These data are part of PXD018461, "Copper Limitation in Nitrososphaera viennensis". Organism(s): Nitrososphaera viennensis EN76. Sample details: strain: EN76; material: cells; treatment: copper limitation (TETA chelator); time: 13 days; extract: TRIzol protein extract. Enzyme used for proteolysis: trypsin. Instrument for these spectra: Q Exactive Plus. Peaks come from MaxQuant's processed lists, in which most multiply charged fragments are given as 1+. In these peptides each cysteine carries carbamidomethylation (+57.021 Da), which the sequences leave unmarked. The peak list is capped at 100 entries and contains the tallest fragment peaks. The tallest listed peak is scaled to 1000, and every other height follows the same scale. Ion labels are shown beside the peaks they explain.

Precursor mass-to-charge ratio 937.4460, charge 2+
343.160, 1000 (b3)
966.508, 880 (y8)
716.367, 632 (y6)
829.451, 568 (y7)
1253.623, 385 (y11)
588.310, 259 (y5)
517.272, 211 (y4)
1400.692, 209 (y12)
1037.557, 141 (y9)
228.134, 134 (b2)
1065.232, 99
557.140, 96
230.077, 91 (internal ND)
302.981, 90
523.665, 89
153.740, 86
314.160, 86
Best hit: INDMFDTAHIQAEVNR
Confidence: 0.99
Matched intensity: 89% | Protein: Putative DNA double-strand break repair Rad50 ATPase (NVIE_016790, A0A060HKE6) | Organism: Nitrososphaera viennensis | Measured neutral mass: 1872.877 Da | Residues whose order the peaks leave open: I1-N2, D6-T7, E13-R16